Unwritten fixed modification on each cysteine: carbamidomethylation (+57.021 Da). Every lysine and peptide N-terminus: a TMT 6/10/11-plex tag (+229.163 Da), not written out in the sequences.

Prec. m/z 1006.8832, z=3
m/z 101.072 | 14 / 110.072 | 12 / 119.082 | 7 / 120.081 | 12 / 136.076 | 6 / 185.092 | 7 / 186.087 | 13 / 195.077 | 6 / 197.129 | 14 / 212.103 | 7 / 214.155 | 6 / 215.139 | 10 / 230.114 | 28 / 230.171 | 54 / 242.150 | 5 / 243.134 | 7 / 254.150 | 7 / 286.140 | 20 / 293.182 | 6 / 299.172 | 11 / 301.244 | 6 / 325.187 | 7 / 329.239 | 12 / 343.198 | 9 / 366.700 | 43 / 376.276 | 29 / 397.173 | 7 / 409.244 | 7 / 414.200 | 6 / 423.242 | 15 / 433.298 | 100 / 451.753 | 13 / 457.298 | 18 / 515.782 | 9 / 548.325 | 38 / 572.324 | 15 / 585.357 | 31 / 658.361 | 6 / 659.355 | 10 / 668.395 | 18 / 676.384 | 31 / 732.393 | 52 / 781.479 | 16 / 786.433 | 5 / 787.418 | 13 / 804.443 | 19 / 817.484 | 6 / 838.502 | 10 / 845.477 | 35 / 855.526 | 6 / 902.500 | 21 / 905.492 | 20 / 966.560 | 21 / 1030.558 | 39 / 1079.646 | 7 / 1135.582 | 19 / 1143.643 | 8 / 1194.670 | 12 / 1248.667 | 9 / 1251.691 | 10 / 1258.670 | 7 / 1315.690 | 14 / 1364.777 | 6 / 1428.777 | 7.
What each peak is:
101.07	imm(Q)
186.09	int(GQ)
197.13	int(IT-H2O)
212.10	int(TQ-H2O)
214.16	int(QI-CO)
215.14	int(IT)
230.11	int(TQ)
230.17	tag ion
242.15	int(QI)
243.13	int(LE)
286.14	int(IDG)
299.17	int(IGQ)
301.24	a1
325.19	int(ITQ-H2O)
329.24	b1
343.20	int(ITQ)
376.28	y1
414.20	int(GQID)
433.30	y2
457.30	b2
548.33	y3
585.36	b3
659.36	y4-NH3
668.40	b4-CH4SO
676.38	y4
732.39	b4
781.48	b5-CH4SO
786.43	y5-H2O
787.42	y5-NH3
804.44	y5
817.48	a5
838.50	b6-CH4SO
845.48	b5
902.50	b6
905.49	y6
966.56	b7-CH4SO
1030.56	b7
1079.65	b8-CH4SO
1135.58	y8
1143.64	b8
1194.67	b9-CH4SO
1248.67	y9
1251.69	b10-CH4SO
1258.67	b9
1315.69	b10
1364.78	b11-CH4SO
1428.78	b11
Putative peptide: VQQM[Oxidation]IGQIDGLITQLETTQQDGK - 99%
Formula: C123[13C]8H222N32[15N]2O44S; Calculated monoisotopic mass: 3017.6109 Da; Mass error: +5.6 ppm; Protein: Mitochondrial proton/calcium exchanger protein (Letm1, Q9Z2I0); Location: 611-633; Species: Mus musculus; Neutral mass: 3017.628 Da; Stretches of unproven order: I12-Q14, E16-T17

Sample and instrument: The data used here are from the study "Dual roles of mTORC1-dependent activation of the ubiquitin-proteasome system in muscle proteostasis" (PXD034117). Source species: Mus musculus. Experimental condition: material: skeletal muscle. The protein sample was treated with trypsin for digestion. The peptides were measured on Q Exactive HF.